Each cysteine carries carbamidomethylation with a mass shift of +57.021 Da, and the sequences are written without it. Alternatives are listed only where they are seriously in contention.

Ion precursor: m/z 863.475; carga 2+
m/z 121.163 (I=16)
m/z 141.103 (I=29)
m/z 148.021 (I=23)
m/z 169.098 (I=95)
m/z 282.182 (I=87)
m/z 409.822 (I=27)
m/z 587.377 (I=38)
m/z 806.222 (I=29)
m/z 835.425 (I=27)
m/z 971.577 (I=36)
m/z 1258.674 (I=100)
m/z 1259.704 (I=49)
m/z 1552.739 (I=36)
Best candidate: APLWSAEEAAIVEVLK [90%]
Modifications: none
Molecular formula: C80H128N18O24
Calculated monoisotopic mass: 1724.9349 Da
Explained intensity: 48%
Bonds covered: 4 of 15
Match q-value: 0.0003
Species: Trichoplusia ni
Observed mass: 1724.935 Da
Residues the ladder does not order: A1-P2, W4-E7, E8-I11, V12-K16
Ions assigned: 169.098 b(2) | 282.182 b(3) | 587.377 y(5) | 971.577 y(9) | 141.103 a(2)

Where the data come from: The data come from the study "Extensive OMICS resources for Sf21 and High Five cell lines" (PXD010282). Species in the dataset: Spodoptera frugiperda and Trichoplusia ni. Recorded for this sample: strain: High Five; material: cells; extract: tryptic peptides, high pH reversed-phase prefractionated; method: MaxQuant Andromeda peak list, HCD FTMS. Peptides were generated by digestion with trypsin. Fragments with a clear isotope pattern were recalculated as singly charged ions.